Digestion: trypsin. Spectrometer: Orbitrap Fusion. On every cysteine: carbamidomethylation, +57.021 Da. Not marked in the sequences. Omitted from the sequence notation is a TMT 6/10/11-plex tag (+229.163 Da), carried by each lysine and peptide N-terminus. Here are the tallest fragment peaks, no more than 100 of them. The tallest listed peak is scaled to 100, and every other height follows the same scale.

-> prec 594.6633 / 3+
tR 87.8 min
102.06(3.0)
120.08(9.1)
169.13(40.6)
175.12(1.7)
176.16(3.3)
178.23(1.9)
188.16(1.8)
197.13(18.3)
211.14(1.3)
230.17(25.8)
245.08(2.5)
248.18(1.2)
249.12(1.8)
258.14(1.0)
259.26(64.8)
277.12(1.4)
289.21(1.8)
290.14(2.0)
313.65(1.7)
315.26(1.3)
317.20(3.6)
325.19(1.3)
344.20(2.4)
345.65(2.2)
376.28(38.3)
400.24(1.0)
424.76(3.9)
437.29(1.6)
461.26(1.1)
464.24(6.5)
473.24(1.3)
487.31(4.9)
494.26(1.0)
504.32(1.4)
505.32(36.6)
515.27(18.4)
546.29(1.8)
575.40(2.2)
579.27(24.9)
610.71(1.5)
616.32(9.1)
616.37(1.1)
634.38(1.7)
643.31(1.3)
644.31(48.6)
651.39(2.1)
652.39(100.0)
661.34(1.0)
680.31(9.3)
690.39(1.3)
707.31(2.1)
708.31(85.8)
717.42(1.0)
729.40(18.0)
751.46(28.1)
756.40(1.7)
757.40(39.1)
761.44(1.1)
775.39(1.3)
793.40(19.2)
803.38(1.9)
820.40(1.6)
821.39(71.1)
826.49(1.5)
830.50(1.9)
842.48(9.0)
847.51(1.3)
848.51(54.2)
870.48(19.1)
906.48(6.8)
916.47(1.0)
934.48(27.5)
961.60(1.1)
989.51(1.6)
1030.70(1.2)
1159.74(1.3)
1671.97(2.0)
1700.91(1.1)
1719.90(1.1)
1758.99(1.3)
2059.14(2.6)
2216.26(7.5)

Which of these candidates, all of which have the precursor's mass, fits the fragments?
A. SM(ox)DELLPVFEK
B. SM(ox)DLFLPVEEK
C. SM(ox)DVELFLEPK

Option A: SM(ox)DELLPVFEK. The counts of b and y ions that match are 13 for A, 6 for B and 4 for C.

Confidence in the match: confident, 99%
Annotation: 376.28 [y(1)], 505.32 [y(2)], 652.39 [y(3)], 751.46 [y(4)], 848.51 [y(5)], 424.76 [y(5)++], 961.60 [y(6)], 317.20 [b(1)], 464.24 [b(2)], 579.27 [b(3)], 708.31 [b(4)], 821.39 [b(5)], 934.48 [b(6)], 487.31 [y(2)-H2O], 634.38 [y(3)-H2O], 830.50 [y(5)-H2O], 400.24 [b(2)-CH4SO], 515.27 [b(3)-CH4SO], 644.31 [b(4)-CH4SO], 757.40 [b(5)-CH4SO], 803.38 [b(5)-H2O], 870.48 [b(6)-CH4SO], 916.47 [b(6)-H2O], 289.21 [a(1)], 680.31 [a(4)], 793.40 [a(5)], 906.48 [a(6)], 169.13 [internal PV-CO], 197.13 [internal PV], 211.14 [internal LP], 245.08 [internal DE], 249.12 [internal FE-CO], 277.12 [internal FE], 344.20 [internal PVF], 473.24 [internal PVFE], 102.06 [imm(E)], 120.08 [imm(F)], 230.17 [tag ion]